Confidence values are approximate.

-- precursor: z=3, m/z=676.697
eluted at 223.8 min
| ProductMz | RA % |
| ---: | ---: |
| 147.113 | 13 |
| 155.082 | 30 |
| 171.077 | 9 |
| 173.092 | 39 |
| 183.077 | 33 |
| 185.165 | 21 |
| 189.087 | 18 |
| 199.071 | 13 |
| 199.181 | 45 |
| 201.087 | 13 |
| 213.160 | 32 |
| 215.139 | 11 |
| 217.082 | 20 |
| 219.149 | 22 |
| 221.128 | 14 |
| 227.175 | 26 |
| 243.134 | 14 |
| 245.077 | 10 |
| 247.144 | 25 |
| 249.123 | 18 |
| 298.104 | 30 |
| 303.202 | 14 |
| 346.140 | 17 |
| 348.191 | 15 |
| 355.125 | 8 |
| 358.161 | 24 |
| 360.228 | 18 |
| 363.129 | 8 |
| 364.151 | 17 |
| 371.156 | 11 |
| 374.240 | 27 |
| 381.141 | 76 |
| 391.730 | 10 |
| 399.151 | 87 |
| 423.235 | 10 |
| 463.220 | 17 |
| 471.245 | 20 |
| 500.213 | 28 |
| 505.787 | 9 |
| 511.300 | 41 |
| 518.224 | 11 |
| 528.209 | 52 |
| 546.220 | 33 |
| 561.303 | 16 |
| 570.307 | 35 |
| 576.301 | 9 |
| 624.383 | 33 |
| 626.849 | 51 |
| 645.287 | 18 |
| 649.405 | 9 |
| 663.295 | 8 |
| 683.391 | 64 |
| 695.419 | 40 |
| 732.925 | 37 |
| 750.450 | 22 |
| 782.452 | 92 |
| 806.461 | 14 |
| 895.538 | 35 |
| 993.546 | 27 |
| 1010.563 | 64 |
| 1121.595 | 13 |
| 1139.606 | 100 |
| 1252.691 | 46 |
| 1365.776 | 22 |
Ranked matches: {"EADTFVLIEDLSALHAGVK": "near certain, 99%"}
Modifications: none | Elemental formula: C91H146N22O30 | Calculated mass: 2027.0575 Da | Explained intensity: 84% | Backbone bonds with an ion: 15 of 18 | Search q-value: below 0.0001 | Neutral mass: 2027.069 Da | Residues whose order the peaks leave open: E1-A2, D3-T4, G17-V18
Annotated peaks: 147.113 [y1], 303.202 [y3], 374.240 [y4], 511.300 [y5], 624.383 [y6], 695.419 [y7], 782.452 [y8], 391.730 [y8^2+], 895.538 [y9], 1010.563 [y10], 505.787 [y10^2+], 1139.606 [y11], 570.307 [y11^2+], 1252.691 [y12], 626.849 [y12^2+], 1365.776 [y13], 683.391 [y13^2+], 732.925 [y14^2+], 806.461 [y15^2+], 201.087 [b2], 663.295 [b6], 993.546 [y10-17], 1121.595 [y11-18], 561.303 [y11-18^2+], 183.077 [b2-18], 298.104 [b3-18], 399.151 [b4-18], 546.220 [b5-18], 645.287 [b6-18], 173.092 [a2], 185.165 [VL-28 internal], 189.087 [DT-28 internal], 199.071 [DT-18 internal], 199.181 [LI-28 internal], 213.160 [VL internal], 215.139 [IE-28 internal], 217.082 [DT internal], 219.149 [FV-28 internal], 221.128 [TF-28 internal], 227.175 [LI internal], 243.134 [IE internal], 245.077 [ED internal], 247.144 [FV internal], 249.123 [TF internal], 346.140 [DTF-18 internal], 348.191 [TFV internal], 358.161 [IED internal], 360.228 [FVL internal], 364.151 [DTF internal], 463.220 [DTFV internal], 471.245 [LIED internal]

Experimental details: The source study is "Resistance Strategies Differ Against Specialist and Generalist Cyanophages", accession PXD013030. Proteolysis: trypsin. Note that the data were acquired on Q Exactive with HCD fragmentation.